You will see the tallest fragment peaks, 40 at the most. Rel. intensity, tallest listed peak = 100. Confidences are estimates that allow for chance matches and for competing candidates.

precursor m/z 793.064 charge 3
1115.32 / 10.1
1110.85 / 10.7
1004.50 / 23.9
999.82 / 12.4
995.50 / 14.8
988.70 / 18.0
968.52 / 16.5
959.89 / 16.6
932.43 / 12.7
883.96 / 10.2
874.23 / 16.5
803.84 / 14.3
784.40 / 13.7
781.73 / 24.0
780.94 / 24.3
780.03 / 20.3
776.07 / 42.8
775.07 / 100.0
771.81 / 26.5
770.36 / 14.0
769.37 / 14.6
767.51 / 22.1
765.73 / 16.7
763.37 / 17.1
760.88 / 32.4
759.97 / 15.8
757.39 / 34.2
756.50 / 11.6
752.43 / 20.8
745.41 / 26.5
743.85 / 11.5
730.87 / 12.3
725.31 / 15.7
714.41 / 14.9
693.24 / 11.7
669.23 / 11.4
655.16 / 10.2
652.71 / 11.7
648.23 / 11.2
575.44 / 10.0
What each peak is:
y6 775.07
y18^2+ 968.52
b16^2+ 752.43
y6-H2O 757.39
y6 13C 776.07
Call: DAIAAGIFNDLGSGSNVDLC(+57.02)VIR
Match confidence: 60%
Runners-up: another sequence or form (prob. 40%)

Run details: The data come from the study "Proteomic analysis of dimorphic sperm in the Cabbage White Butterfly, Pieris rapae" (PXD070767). Species sampled: Pieris rapae rapae. Sample details: health: wild-caught adult male. The enzyme used for digestion was trypsin. Spectra from Orbitrap Fusion Lumos, fragmentation method CID. Fragment masses are of low resolution, good to about 0.5 m/z.